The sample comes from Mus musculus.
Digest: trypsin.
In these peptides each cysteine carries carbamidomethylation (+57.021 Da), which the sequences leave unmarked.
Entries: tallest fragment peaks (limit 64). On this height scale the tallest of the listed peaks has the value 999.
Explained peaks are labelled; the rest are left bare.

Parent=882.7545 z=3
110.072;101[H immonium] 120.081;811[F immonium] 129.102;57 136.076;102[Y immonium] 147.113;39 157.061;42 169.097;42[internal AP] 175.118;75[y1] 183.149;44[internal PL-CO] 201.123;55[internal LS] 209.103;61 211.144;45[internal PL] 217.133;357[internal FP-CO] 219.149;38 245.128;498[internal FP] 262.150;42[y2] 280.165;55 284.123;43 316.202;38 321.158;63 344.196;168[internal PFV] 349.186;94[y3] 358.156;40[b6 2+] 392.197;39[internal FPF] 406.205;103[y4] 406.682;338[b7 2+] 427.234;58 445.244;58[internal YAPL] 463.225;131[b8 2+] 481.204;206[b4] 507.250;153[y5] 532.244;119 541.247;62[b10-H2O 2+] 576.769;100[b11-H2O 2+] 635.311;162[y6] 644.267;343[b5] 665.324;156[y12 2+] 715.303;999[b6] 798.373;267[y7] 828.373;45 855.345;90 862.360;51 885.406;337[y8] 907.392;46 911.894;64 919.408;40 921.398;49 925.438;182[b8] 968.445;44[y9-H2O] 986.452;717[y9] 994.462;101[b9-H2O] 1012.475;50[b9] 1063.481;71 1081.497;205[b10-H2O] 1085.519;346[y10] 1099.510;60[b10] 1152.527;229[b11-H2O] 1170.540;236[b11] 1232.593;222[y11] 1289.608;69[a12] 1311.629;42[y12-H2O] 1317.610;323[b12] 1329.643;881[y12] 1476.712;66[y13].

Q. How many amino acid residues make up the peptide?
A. 24 residues in total.

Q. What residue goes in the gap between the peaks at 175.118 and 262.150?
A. Peak-to-peak difference 87.032; matches serine (S), residue mass 87.032.

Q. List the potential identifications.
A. [Acetyl]-AETHYAPLSSAFPFVTSYQTGSSR
Confidence: 0.99

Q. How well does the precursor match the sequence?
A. Computed m/z 882.7539, giving +0.7 ppm error.